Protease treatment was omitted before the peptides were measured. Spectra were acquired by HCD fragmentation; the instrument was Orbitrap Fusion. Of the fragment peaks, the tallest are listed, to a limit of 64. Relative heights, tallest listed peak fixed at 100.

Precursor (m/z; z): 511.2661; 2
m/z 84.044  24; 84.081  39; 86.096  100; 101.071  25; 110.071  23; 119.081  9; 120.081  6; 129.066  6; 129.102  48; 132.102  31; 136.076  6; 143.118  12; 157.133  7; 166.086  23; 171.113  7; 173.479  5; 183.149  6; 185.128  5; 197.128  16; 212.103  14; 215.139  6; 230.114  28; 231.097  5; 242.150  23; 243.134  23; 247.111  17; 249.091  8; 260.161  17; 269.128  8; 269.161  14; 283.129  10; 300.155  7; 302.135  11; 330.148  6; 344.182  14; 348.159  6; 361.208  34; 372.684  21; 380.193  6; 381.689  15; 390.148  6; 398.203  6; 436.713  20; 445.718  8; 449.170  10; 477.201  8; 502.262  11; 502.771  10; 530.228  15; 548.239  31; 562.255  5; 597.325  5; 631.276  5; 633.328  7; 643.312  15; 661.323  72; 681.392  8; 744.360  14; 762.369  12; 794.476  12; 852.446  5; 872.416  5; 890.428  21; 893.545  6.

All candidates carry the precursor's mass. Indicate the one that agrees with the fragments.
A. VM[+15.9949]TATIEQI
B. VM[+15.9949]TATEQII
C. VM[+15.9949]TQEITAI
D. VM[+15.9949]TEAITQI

Result: D, VM[+15.9949]TEAITQI. Count of matched b and y ions: 7 for A, 4 for B, 4 for C and 10 for D.

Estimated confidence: confident
Interpreted peaks:
ion	m/z
immonium L/I	86.096
b6	661.323
y3	361.208
y1	132.102
b5	548.239
int. TQ	230.114
immonium Q	101.071
immonium E-18	84.044
y2-18	242.150
y2-17	243.134
b8	890.428
b2	247.111
y2	260.161
int. IT-18	197.128
b6-18	643.312
b5-18	530.228
y3-17	344.182
b7-18	744.360
int. TQ-18	212.103
b7	762.369
precursor-18^2+	502.262
int. TEA	302.135
int. M[+15.9949]TEA	449.170
int. M[+15.9949]T	249.091
b4	477.201
int. AI-28	157.133
a6	633.328
b3	348.159
int. IT	215.139
b3-18	330.148
b8-18	872.416
int. TE	231.097
b6-64	597.325
int. AI	185.128